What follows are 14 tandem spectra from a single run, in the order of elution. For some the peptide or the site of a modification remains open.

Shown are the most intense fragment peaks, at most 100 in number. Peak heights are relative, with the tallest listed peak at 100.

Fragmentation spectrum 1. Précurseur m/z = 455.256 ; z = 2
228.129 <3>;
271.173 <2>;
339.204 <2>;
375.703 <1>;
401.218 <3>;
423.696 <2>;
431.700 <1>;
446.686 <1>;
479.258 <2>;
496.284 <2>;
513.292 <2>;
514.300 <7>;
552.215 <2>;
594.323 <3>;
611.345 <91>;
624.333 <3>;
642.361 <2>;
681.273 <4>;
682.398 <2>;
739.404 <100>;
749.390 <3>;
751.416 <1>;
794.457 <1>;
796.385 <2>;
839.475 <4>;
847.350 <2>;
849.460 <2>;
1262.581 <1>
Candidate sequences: {"AVGAPIERP": "almost certain, 99%"}
Order not shown by the fragments: A1-V2, E7-R8
Marked peaks: int GAPI 339.204, y3 401.218, y4-H2O 496.284, y4 514.300, y5-NH3 594.323, y5 611.345, y6 682.398, y7 739.404, b8 794.457

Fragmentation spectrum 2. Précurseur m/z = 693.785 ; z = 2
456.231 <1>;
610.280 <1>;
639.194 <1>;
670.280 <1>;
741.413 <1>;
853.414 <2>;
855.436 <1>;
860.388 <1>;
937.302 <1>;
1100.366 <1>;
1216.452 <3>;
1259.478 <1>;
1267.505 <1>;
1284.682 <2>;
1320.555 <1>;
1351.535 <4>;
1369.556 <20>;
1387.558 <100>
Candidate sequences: {"AVVGEEALSSEDK plus an iron(III) ion in place of three protons (+52.911 Da), site not determined": "about even, 40%"}
Marked peaks: y8-H2O 860.388, y10-NH3 1100.366, y11 1216.452

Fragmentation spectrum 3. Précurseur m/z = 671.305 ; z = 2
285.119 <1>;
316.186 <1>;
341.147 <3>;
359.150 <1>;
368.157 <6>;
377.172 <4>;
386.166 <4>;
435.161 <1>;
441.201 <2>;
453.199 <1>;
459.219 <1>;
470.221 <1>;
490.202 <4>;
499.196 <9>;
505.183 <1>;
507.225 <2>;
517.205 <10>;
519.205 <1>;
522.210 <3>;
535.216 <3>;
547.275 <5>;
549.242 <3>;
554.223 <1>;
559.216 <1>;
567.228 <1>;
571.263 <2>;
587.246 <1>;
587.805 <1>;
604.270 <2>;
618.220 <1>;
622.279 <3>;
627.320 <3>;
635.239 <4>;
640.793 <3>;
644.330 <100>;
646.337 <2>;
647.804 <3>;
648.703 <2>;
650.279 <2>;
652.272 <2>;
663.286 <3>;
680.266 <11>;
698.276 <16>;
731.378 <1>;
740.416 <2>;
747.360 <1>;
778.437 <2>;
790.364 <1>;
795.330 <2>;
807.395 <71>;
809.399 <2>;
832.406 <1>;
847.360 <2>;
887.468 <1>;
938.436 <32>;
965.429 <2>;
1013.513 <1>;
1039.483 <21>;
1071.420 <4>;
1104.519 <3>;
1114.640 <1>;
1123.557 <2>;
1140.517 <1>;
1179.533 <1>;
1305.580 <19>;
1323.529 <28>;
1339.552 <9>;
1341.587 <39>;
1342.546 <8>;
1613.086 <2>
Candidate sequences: {"SGGTTMYPGISDR": "almost certain, 99%"}
Order not shown by the fragments: S1-G3, G9-I10, S11-R13
Marked peaks: b4-H2O 285.119, y3 377.172, b5-H2O 386.166, int PGISD 470.221, b6-H2O 517.205, b6 535.216, y5 547.275, y6 644.330, b7-H2O 680.266, b7 698.276, y7-NH3 790.364, b8 795.330, y7 807.395, y8 938.436, b10 965.429, y9 1039.483, y10 1140.517, y11-H2O 1179.533

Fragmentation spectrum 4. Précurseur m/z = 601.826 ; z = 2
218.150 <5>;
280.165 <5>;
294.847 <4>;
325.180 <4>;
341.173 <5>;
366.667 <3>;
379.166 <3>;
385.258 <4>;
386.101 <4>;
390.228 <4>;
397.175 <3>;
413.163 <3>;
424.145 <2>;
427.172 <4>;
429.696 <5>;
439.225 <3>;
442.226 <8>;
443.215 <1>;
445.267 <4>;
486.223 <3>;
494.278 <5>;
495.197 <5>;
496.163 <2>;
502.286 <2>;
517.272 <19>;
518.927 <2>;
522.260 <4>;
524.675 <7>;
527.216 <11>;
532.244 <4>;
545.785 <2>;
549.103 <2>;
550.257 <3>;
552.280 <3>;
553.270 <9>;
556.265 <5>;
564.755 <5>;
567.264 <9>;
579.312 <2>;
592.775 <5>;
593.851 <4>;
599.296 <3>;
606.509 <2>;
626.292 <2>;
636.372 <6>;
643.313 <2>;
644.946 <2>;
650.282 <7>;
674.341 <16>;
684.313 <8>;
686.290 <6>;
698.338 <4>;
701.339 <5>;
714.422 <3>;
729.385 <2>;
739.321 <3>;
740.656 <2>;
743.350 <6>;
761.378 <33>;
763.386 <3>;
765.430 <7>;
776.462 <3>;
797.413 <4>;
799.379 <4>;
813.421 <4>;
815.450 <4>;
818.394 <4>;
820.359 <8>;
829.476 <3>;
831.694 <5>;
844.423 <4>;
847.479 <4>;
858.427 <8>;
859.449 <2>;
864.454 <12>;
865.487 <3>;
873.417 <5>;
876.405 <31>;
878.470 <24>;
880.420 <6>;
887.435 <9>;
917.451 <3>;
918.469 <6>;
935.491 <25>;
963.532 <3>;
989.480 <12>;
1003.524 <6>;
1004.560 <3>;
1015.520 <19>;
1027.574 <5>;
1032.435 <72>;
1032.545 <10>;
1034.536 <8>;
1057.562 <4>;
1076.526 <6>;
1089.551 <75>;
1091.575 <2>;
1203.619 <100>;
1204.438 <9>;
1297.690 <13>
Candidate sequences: {"LGPGNQFVTAAK": "almost certain, 99%"}
Order not shown by the fragments: F7-V8, T9-A10, A11-K12
Marked peaks: y2 218.150, y4 390.228, b5 439.225, b6-NH3 550.257, y6 636.372, int PGNQFV 643.313, b8 813.421, y8 878.470, y9-NH3 918.469, y9 935.491, y10-NH3 1015.520, y10 1032.545, y11 1089.551

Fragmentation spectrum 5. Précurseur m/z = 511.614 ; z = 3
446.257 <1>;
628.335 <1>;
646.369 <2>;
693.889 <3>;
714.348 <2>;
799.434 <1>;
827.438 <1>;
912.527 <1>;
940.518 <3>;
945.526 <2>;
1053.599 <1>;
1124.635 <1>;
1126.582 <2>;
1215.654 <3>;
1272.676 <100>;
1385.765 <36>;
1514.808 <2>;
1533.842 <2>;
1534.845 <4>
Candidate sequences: {"FLGNRPTTSILADK": "highly likely, 90%"}
Order not shown by the fragments: N4-R5, P6-T8, S9-I10, L11-K14
Marked peaks: y4 446.257, y12-NH3²⁺ 628.335, y6 646.369, y9 945.526, y11 1215.654, y12 1272.676, y13 1385.765

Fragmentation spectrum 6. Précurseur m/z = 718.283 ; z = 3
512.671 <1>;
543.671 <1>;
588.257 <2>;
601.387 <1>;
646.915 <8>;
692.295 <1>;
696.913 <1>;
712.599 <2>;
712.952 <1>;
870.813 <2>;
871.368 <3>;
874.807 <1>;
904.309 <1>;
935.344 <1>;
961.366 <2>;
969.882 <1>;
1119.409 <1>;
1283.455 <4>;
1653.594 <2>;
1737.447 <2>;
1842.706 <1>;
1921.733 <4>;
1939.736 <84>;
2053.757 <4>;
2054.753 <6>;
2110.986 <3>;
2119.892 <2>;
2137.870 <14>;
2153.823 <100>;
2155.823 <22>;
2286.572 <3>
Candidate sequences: {"VDPTSSSMNNPVPDYYGEK with an iron(III) ion in place of three protons (+52.911 Da); the site is not settled": "about even, 40%"}
Marked peaks: y17³⁺ 646.915, precursor-NH3³⁺ 712.599, y15²⁺ 870.813, y17-NH3²⁺ 961.366, y17²⁺ 969.882, y14 1653.594, y17-NH3 1921.733, y18 2053.757, y18 isotope 2054.753

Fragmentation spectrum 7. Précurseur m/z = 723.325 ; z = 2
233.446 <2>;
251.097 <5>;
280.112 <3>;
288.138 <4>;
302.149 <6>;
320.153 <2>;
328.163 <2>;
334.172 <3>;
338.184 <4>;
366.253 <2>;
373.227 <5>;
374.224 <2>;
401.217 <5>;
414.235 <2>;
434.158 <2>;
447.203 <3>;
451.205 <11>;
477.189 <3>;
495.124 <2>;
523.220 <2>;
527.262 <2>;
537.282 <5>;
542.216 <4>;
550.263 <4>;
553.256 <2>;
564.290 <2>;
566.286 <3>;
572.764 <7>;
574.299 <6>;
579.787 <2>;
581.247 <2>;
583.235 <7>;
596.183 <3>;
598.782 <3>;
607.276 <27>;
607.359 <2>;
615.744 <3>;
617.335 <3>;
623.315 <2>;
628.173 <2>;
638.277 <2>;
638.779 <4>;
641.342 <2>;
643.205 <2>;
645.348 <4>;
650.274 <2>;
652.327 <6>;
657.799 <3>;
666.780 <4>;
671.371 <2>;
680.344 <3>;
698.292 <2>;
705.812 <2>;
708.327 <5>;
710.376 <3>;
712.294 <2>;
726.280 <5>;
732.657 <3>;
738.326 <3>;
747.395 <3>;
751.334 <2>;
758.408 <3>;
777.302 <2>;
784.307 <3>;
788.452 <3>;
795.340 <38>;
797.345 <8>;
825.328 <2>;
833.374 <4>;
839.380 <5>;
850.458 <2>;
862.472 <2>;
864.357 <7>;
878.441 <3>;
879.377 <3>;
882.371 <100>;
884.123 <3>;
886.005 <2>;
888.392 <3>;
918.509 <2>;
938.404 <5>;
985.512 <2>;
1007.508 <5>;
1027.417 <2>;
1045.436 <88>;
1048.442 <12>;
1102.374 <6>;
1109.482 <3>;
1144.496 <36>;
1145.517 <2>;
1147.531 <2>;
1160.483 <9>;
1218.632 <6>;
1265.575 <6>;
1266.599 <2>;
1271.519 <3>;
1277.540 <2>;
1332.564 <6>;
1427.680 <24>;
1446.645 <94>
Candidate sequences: {"IGMVYSGMGPDYR": "almost certain, 99%"}
Order not shown by the fragments: P10-D11
Marked peaks: int GMV 288.138, b3 302.149, y2 338.184, a4 373.227, b4 401.217, y9²⁺ 523.220, y4 550.263, b5 564.290, y10²⁺ 572.764, y5 607.276, y11²⁺ 638.277, y12²⁺ 666.780, a7 680.344, b7 708.327, y6 738.326, y7 795.340, b8 839.380, y8-H2O 864.357, y8 882.371, y9-H2O 1027.417, y9 1045.436, y10 1144.496, b12 1271.519, y12 1332.564

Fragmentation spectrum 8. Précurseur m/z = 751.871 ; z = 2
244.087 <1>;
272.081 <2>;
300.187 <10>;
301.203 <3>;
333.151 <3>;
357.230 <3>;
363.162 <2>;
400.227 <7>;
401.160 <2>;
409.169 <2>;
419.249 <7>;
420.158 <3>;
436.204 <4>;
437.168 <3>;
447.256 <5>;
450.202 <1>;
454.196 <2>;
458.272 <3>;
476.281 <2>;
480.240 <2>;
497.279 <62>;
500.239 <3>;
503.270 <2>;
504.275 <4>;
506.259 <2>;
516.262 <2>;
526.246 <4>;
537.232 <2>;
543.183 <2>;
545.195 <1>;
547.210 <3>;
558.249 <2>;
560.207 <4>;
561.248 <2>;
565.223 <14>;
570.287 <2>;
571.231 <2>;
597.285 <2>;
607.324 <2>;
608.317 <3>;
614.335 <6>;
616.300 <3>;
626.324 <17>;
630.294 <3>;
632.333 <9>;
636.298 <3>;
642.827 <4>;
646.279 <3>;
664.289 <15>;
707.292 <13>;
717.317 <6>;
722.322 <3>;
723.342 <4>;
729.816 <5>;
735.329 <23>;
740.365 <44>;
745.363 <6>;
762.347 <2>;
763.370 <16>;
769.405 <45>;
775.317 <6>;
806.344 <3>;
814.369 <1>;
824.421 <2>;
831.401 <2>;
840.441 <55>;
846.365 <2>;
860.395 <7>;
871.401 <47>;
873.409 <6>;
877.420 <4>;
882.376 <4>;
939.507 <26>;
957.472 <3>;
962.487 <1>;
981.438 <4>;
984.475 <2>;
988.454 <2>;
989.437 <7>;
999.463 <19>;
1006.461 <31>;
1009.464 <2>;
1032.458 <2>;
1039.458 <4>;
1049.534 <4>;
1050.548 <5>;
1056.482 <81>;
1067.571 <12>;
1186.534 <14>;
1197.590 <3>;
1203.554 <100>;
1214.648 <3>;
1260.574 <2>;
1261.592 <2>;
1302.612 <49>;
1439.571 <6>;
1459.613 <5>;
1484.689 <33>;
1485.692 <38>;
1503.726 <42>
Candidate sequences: {"SLVFGQMNEPPGAR": "almost certain, 99%"}
Order not shown by the fragments: S1-L2, P11-R14
Marked peaks: b3 300.187, int FGQ 333.151, y4 400.227, y8²⁺ 436.204, b4 447.256, a5 476.281, y5 497.279, y9²⁺ 500.239, b5 504.275, y6-H2O 608.317, b6-H2O 614.335, y6 626.324, b6 632.333, y7-NH3 723.342, y7 740.365, b7-H2O 745.363, b7 763.370, b8-NH3 860.395, y8 871.401, b8 877.420, y9-H2O 981.438, b9-H2O 988.454, b9-NH3 989.437, y9 999.463, b9 1006.461, y10-NH3 1039.458, y10 1056.482, y11-NH3 1186.534, y11 1203.554, y12 1302.612

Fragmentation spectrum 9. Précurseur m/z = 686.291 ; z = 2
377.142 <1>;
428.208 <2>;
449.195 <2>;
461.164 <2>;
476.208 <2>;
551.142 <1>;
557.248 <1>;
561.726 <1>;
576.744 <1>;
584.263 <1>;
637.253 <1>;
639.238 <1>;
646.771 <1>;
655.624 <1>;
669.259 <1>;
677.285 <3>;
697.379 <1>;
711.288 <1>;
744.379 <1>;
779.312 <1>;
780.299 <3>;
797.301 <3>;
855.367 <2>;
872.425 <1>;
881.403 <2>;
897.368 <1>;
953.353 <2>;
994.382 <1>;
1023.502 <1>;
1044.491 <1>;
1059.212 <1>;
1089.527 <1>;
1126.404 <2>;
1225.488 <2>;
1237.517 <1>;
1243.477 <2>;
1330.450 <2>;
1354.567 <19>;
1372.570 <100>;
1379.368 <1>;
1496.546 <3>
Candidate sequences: {"VDFNVPLDSNAK, carrying an iron(III) ion in place of three protons (+52.911 Da) at an undetermined site": "about even, 40%"}
Marked peaks: b4 476.208, precursor-H2O²⁺ 677.285, y7 797.301, b8 953.353, b11 1225.488

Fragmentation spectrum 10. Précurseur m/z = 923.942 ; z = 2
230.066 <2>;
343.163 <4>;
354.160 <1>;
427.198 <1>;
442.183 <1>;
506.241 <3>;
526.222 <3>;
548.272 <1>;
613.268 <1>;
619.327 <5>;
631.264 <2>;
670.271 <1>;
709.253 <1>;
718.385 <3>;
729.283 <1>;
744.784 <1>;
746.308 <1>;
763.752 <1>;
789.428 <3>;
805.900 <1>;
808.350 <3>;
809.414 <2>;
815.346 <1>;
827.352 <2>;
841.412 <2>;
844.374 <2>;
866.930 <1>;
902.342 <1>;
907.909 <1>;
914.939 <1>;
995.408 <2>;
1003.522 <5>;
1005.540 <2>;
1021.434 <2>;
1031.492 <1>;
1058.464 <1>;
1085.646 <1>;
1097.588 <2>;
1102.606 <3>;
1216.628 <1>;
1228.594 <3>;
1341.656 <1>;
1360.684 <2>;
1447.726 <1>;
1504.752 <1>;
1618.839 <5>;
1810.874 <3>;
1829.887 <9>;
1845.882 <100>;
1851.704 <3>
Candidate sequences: {"NDLGSGSNVDVAVITEEK": "almost certain, 99%"}
Order not shown by the fragments: G6-S7, D10-V11, T15-K18
Marked peaks: b3 343.163, y4 506.241, b6-H2O 526.222, y5 619.327, b7 631.264, y6 718.385, y7 789.428, y16²⁺ 809.414, b9-NH3 827.352, b9 844.374, y17²⁺ 866.930, precursor-H2O²⁺ 914.939, y9 1003.522, b11 1058.464, y10 1102.606, y11 1216.628, b14 1341.656, y13 1360.684, y14 1447.726, y15 1504.752

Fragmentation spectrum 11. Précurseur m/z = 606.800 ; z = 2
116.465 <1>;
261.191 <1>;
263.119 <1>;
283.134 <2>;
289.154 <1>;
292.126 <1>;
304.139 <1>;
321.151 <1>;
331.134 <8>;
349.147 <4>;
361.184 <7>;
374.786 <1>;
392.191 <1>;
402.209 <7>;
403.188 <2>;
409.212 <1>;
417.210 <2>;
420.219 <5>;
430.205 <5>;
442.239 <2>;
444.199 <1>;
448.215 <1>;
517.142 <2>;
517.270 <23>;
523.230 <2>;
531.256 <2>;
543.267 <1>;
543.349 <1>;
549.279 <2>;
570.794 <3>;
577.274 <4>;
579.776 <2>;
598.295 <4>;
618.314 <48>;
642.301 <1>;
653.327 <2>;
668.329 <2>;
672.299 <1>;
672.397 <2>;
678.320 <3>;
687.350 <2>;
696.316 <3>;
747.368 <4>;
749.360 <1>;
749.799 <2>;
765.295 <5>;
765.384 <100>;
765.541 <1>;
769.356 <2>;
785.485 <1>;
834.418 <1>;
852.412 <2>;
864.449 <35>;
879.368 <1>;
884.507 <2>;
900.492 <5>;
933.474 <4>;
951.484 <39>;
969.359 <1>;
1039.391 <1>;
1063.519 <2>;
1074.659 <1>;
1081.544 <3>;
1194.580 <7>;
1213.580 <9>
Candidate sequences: {"GGFSVFTGVGER": "almost certain, 99%"}
Order not shown by the fragments: G1-F3, G8-V9, G10-R12
Marked peaks: int GFS 292.126, a4 321.151, b4-H2O 331.134, b4 349.147, y3 361.184, a5 420.219, b5-H2O 430.205, y4-H2O 442.239, b5 448.215, y5 517.270, b6-H2O 577.274, precursor-NH3²⁺ 598.295, y6 618.314, b7-H2O 678.320, y7-H2O 747.368, y7 765.384, b9-H2O 834.418, b9 852.412, y8 864.449, y9-H2O 933.474, y9 951.484

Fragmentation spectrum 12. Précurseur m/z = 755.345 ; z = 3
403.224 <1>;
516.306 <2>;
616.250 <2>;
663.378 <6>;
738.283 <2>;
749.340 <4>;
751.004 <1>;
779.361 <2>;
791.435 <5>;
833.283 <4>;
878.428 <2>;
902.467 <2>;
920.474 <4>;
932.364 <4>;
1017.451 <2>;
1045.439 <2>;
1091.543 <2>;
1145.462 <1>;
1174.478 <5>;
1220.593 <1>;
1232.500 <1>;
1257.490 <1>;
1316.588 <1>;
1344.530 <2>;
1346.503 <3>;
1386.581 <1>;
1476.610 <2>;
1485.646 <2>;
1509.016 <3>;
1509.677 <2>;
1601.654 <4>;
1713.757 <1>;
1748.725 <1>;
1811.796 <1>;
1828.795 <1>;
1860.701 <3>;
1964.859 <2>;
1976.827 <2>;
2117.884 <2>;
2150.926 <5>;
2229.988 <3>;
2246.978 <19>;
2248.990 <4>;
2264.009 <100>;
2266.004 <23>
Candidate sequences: {"LGEHNIDVLEGNEQFINAAK with an iron(III) ion in place of three protons (+52.911 Da); the site is not settled": "highly likely, 90%"}
Marked peaks: y4 403.224, y5 516.306, y6 663.378, precursor-H2O³⁺ 749.340, b7 779.361, y7 791.435, b8 878.428, y8-H2O 902.467, y8 920.474, y10 1091.543, b12 1344.530, y12 1386.581, y13 1485.646, b14 1601.654, y15 1713.757, b15 1748.725, y17 1964.859, b19 2117.884, y19 2150.926, precursor 2264.009

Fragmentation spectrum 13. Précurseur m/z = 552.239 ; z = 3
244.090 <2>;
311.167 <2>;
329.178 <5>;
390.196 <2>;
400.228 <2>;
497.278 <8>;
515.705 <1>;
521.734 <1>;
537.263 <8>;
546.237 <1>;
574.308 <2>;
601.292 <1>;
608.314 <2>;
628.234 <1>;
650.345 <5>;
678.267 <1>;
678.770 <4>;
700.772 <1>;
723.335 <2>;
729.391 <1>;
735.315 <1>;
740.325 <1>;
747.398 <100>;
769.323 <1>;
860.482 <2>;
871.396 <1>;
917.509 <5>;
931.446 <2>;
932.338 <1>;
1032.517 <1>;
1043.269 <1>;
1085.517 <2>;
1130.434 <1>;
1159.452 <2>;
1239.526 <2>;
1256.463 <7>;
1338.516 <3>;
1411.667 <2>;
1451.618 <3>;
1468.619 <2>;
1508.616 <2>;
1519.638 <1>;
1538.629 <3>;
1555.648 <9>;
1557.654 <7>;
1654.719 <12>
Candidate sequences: {"VSLVFGQMNEPPGAR with an iron(III) ion in place of three protons (+52.911 Da) (unlocalised)": "about even, 40%"}
Marked peaks: y4 400.228, y5 497.278, precursor-H2O³⁺ 546.237, y12²⁺ 678.267, y14-H2O²⁺ 769.323, y11 1256.463, y12-NH3 1338.516, y13 1468.619, y14-NH3 1538.629, y14 1555.648, precursor 1654.719

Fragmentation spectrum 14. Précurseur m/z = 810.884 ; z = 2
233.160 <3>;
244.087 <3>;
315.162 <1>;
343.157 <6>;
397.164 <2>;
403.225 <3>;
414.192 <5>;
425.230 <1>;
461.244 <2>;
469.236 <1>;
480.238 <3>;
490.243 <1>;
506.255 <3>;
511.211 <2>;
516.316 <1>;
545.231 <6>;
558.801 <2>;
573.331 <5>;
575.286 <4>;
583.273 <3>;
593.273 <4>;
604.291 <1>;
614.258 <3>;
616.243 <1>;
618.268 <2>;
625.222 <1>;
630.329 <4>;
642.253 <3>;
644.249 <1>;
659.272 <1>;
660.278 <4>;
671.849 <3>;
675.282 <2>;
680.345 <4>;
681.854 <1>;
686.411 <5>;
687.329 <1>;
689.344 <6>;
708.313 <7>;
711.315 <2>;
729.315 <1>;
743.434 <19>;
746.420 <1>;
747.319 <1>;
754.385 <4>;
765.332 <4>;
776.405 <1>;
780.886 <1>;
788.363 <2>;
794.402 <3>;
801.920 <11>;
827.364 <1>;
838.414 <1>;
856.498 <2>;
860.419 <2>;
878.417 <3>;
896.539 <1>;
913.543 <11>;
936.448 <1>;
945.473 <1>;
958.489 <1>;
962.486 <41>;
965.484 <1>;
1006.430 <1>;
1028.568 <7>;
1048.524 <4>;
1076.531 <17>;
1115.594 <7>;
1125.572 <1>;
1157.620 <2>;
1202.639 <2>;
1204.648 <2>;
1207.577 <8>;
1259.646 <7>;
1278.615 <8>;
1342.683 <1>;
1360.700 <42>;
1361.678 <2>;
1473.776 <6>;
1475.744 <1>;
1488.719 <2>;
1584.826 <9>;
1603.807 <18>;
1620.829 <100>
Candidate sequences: {"N[+0.9840]QVAMNPANTVFDAK": "more likely than not, 75%", "NQ[+0.9840]VAMNPANTVFDAK": "less likely, 20%"}
The site of the modification is ambiguous.
Marked peaks (best match): b2 244.087, a3 315.162, b3 343.157, b4-NH3 397.164, b4 414.192, y4 480.238, b5 545.231, y11²⁺ 604.291, b6-NH3 642.253, b6 659.272, y13-H2O²⁺ 680.345, y13²⁺ 689.344, y7-H2O 776.405, y7 794.402, b8 827.364, y9-NH3 945.473, y9 962.486, y10 1076.531, y11 1207.577, y12 1278.615, y14-NH3 1488.719

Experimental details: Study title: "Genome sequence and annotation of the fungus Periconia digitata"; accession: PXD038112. Taxonomy: Periconia digitata. Proteomic data were generated to support genome annotation of the fungus Periconia digitata, grown in several liquid media. Mycelium proteins were extracted sequentially with different buffers and analysed by LC-MS/MS. Sample details: strain: Y3 (CNCM I-4278); material: mycelium. Protease: trypsin. Instrument used: timsTOF Pro.